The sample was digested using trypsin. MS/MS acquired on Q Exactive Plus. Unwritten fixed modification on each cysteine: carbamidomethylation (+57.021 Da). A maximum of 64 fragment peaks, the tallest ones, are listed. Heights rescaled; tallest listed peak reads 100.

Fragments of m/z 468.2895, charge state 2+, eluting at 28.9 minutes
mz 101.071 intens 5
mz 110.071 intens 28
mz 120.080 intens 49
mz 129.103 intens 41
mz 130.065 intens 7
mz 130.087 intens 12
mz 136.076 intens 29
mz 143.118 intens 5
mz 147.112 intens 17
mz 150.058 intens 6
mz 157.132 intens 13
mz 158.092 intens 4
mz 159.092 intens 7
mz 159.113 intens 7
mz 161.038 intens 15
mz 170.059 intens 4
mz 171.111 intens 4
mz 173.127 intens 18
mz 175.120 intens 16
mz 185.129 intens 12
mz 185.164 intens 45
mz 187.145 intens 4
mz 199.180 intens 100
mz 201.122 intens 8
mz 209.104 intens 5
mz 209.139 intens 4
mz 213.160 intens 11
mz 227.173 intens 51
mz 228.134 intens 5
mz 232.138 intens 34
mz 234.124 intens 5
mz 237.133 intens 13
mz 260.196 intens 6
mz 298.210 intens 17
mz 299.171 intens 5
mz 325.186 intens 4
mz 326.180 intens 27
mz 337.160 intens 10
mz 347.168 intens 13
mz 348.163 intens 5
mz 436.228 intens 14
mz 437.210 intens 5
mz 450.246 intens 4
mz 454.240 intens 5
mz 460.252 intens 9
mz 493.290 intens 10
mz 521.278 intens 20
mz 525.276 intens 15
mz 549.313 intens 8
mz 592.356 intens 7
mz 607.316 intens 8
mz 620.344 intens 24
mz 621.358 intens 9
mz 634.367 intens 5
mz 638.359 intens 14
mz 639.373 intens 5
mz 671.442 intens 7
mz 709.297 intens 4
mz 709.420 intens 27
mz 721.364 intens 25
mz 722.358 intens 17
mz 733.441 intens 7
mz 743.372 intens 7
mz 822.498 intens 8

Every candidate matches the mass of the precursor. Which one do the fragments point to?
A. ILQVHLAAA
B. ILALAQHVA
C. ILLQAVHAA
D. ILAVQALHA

ILALAQHVA, labeled B. Matched ions (b and y): 2 for A, 6 for B, 2 for C and 4 for D.

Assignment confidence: almost certain
What each peak is:
a2: 199.180
b2: 227.173
H immonium: 110.071
y3: 326.180
b3: 298.210
y5: 525.276
y6: 638.359
y4-H2O: 436.228
int. AQH: 337.160
y4: 454.240
y4-NH3: 437.210
Q immonium: 101.071
int. LAQH: 450.246
y2-H2O: 171.111